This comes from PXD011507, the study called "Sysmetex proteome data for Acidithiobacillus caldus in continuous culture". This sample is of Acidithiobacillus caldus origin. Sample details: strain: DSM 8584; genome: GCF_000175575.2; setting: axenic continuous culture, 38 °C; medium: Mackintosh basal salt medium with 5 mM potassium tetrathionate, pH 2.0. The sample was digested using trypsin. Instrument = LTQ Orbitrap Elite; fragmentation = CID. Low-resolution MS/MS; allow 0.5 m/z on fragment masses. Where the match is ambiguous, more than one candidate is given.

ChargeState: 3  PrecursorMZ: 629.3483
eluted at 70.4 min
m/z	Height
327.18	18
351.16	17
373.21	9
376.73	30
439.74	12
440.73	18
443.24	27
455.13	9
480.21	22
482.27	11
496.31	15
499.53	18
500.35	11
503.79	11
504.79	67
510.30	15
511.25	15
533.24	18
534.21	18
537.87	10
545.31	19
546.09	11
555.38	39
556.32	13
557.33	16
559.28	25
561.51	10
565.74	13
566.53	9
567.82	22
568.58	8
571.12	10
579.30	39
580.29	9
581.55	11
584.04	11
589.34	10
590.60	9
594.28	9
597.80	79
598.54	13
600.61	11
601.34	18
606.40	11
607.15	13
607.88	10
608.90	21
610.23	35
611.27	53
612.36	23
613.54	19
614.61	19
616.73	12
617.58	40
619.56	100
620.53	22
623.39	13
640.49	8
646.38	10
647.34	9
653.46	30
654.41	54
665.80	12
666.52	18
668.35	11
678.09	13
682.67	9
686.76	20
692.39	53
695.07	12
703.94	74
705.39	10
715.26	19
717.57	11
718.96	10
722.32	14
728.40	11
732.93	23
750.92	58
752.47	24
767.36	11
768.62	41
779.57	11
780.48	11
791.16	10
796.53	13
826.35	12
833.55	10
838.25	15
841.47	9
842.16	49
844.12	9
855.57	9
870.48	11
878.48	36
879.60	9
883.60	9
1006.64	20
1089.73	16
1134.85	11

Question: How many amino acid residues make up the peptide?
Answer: The peptide has 16 residues.

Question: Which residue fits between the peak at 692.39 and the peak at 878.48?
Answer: Subtraction gives 186.09, which matches the residue mass of tryptophan (W) (186.08).

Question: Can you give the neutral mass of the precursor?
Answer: The value is 1885.023 Da, the product of (m/z − 1.00728) and 3.

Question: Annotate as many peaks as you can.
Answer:
351.16	y3
480.21	y4
579.30	y5
692.39	y6
878.48	y7
1006.64	y8
503.79	y8++
567.82	y9++
617.58	y10++
443.24	b4
653.46	b6
327.18	b6++
752.47	b7
376.73	b7++
440.73	b8++
504.79	b9++
597.80	b10++
654.41	b11++
703.94	b12++
768.62	b13++
842.16	b14++
870.48	b15++
580.29	y5 iso1
879.60	y7 iso1

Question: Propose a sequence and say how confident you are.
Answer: RTGQPLVQQWIVEFGK 0.99

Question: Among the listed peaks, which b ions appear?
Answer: b4, b6, b7, b8, b9, b10, b11, b12, b13, b14 and b15.

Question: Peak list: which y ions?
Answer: y3, y4, y5, y6, y7, y8, y9 and y10.

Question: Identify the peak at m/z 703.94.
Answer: You are looking at b12++ at m/z 703.94, which corresponds to the first 12 residues (RTGQPLVQQWIV), charge 2+.